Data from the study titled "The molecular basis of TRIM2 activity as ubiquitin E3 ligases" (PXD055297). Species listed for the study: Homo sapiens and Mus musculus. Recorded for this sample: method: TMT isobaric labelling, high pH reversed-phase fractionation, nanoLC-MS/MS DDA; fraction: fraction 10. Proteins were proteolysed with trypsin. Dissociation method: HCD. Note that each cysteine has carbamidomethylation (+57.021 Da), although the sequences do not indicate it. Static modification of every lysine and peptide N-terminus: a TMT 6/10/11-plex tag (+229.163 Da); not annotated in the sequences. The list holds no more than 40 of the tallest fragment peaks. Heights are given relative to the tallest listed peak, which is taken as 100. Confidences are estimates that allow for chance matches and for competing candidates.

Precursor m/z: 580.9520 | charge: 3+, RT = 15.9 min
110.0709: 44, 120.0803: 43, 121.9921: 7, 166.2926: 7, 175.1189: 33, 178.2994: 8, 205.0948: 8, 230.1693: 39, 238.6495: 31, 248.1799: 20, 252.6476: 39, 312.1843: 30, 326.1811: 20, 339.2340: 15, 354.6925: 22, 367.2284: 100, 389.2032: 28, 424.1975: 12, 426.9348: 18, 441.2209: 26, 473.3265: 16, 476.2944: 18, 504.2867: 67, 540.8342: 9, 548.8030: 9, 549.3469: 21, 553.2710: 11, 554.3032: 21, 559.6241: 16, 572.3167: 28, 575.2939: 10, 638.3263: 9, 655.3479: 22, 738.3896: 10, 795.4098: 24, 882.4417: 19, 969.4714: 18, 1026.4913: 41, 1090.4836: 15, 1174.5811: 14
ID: HHFGSSGM[+15.9949]TLHER
Est. probability: 99%
Mods: oxidation on M8
Elemental formula: C71[13C]4H114N23[15N]O22S
Monoisotopic mass: 1739.8365 Da
Mass error: -1.3 ppm
Share of listed intensity explained: 73%
Cleavages seen: 10 of 12
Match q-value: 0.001
Termini: one end was not made by the enzyme
Stretches of unproven order: G7-M8, H11-E12
Peaks accounted for:
110.0709	imm(H)
120.0803	imm(F)
175.1189	y1
205.0948	int FG
230.1693	tag ion
252.6476	b2^2
326.1811	b3^2
339.2340	a1
354.6925	b4^2
367.2284	b1
389.2032	b5-H2O^2
424.1975	y3-NH3
441.2209	y3
476.2944	a2
504.2867	b2
554.3032	y4
638.3263	y5-NH3
655.3479	y5
738.3896	y6-CH4SO
795.4098	b5
882.4417	b6
969.4714	y9-CH4SO
1026.4913	y10-CH4SO
1090.4836	y10